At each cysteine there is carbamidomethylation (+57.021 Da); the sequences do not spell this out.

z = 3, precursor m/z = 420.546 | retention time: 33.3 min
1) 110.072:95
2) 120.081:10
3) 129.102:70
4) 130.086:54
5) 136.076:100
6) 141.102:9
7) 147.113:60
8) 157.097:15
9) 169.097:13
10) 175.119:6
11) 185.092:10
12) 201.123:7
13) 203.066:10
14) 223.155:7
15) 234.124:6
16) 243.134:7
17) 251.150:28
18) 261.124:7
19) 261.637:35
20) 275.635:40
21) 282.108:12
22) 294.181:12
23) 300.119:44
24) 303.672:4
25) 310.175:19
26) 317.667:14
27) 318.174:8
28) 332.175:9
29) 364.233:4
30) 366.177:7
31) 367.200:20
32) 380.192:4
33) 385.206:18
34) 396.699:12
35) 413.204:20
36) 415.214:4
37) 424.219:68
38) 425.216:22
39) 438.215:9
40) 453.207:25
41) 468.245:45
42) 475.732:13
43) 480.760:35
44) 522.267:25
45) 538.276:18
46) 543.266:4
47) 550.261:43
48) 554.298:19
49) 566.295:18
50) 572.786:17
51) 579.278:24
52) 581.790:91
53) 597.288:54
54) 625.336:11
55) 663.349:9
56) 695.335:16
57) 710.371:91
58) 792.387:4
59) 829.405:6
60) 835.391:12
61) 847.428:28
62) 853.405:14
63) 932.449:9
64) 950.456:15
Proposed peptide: PSDLHLQ(+0.98)TGYK - very strong, 99%
Modified residues: deamidation on Q7; Share of listed intensity explained: 84%; Protein's organism: Homo sapiens; Neutral mass: 1258.616 Da
Matched peaks:
1) 110.072:95 H immonium
2) 120.081:10 ?
3) 129.102:70 y1-H2O
4) 130.086:54 y1-NH3
5) 136.076:100 Y immonium
6) 141.102:9 ?
7) 147.113:60 y1
8) 157.097:15 a2
9) 169.097:13 ?
10) 175.119:6 ?
11) 185.092:10 b2
12) 201.123:7 ?
13) 203.066:10 int(SD)
14) 223.155:7 int(LH-CO)
15) 234.124:6 ?
16) 243.134:7 int(LQ(+0.98))
17) 251.150:28 int(LH)
18) 261.124:7 ?
19) 261.637:35 ?
20) 275.635:40 b5^2+
21) 282.108:12 b3-H2O
22) 294.181:12 ?
23) 300.119:44 b3
24) 303.672:4 ?
25) 310.175:19 y2
26) 317.667:14 ?
27) 318.174:8 ?
28) 332.175:9 b6^2+
29) 364.233:4 int(LHL)
30) 366.177:7 int(DLH)
31) 367.200:20 y3
32) 380.192:4 int(HLQ(+0.98))
33) 385.206:18 a4
34) 396.699:12 b7^2+
35) 413.204:20 b4
36) 415.214:4 y7-H2O^2+
37) 424.219:68 y7^2+
38) 425.216:22 ?
39) 438.215:9 b8-H2O^2+
40) 453.207:25 int(SDLH)
41) 468.245:45 y4
42) 475.732:13 b9^2+
43) 480.760:35 y8^2+
44) 522.267:25 a5
45) 538.276:18 y9^2+
46) 543.266:4 ?
47) 550.261:43 b5
48) 554.298:19 ?
49) 566.295:18 ?
50) 572.786:17 y10-H2O^2+
51) 579.278:24 y5-H2O
52) 581.790:91 y10^2+
53) 597.288:54 y5
54) 625.336:11 ?
55) 663.349:9 b6
56) 695.335:16 ?
57) 710.371:91 y6
58) 792.387:4 b7
59) 829.405:6 ?
60) 835.391:12 ?
61) 847.428:28 y7
62) 853.405:14 ?
63) 932.449:9 b9-H2O
64) 950.456:15 b9

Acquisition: The specimen is from Homo sapiens. Enzymatic digestion was performed using trypsin. MS/MS fragmentation: HCD.